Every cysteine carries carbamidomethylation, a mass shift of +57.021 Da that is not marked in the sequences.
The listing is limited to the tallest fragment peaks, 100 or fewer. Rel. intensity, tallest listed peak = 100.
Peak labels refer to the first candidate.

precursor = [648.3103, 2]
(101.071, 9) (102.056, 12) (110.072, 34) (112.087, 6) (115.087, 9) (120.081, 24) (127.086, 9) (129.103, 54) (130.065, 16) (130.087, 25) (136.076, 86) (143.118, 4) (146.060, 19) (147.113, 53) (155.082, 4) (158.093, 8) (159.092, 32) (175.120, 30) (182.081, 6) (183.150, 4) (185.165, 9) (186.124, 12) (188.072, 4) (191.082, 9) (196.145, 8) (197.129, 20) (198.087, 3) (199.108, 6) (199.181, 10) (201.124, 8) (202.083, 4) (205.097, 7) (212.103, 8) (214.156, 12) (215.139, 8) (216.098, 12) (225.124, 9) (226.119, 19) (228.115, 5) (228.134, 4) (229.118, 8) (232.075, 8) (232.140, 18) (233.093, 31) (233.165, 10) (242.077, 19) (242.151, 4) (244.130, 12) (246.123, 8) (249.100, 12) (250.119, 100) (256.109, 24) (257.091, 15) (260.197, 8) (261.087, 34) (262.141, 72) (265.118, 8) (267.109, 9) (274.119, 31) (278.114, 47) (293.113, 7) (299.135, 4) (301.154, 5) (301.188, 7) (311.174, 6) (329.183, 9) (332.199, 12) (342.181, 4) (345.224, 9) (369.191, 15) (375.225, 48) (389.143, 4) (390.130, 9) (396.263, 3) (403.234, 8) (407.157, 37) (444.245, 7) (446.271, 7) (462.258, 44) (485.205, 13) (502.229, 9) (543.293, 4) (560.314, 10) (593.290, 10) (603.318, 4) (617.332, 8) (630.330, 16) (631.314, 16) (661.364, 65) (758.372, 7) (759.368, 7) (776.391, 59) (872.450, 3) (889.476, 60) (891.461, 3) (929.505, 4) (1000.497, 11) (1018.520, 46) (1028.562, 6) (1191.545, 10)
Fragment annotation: 175.120 = y1 +R, 232.140 = y2 +G, 345.224 = y3 +I, 446.271 = y4 +T, 560.314 = y5 +N, 661.364 = y6 +T, 776.391 = y7 +D, 889.476 = y8 +I, 1018.520 = y9 +E, 278.114 = b2 +NY, 407.157 = b3 +E, 158.093 = y1-NH3, 543.293 = y5-NH3, 758.372 = y7-H2O, 759.368 = y7-NH3, 872.450 = y8-NH3, 1000.497 = y9-H2O, 261.087 = b2-NH3, 389.143 = b3-H2O, 390.130 = b3-NH3, 502.229 = b4-H2O, 250.119 = a2, 311.174 = int. NTI-H2O, 329.183 = int. NTI, 102.056 = immonium E, 112.087 = immonium R-NH3, 136.076 = immonium Y
Top hit: NYEIDTNTIGR [0.90]
PTMs: none | Calculated mass: 1294.6153 Da | Error: -7.2 ppm | Explained intensity: 41% | Bonds covered: 9 of 10 | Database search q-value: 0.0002 | From protein: Hydroxymethylglutaryl-CoA synthase (NCU03922, Q1K5Z3) | Position in protein: 70-80 | Measured neutral mass: 1294.606 Da

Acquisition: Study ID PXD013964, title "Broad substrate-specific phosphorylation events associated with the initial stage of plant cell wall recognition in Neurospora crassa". organism=Neurospora crassa. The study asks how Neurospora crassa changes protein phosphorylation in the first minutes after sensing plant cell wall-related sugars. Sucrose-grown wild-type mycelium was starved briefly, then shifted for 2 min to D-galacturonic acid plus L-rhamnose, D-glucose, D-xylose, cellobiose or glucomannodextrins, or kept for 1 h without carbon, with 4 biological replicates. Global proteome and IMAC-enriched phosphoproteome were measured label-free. Experimental condition: strain: FGSC 2489; genotype: wild type; medium: Vogel's salts, pre-grown on 2% sucrose; treatment: cellobiose; dose: 0.5%; time: 2 minute. The enzyme used for digestion was trypsin. Instrument used: Q Exactive.